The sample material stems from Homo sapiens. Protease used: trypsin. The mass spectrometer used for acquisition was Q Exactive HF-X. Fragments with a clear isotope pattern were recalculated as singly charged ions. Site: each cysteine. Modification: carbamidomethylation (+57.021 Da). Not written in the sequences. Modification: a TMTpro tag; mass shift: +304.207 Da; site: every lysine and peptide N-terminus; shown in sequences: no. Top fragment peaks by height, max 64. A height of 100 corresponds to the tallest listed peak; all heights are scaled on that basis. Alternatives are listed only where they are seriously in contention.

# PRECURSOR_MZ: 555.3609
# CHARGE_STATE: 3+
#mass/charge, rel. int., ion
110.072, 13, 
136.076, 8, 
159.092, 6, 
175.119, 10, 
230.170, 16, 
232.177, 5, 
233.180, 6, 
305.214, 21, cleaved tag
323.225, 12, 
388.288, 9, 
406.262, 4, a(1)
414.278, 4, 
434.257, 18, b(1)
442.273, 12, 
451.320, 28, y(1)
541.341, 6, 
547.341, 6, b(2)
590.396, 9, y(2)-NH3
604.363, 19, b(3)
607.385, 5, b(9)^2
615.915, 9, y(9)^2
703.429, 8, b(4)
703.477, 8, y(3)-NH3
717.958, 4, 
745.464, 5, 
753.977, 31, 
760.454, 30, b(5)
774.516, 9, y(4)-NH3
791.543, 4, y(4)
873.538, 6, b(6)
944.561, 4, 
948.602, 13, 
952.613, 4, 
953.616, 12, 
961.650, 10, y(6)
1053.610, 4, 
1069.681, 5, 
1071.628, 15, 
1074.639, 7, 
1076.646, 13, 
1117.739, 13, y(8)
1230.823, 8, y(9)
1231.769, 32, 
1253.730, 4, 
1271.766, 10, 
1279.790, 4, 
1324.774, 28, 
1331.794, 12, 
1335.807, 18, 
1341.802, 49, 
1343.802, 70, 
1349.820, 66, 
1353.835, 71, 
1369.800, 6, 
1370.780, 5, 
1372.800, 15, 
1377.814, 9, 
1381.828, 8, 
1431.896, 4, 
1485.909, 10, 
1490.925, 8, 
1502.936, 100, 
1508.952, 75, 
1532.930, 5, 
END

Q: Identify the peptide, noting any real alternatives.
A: ELGVGIALRK, probability 99%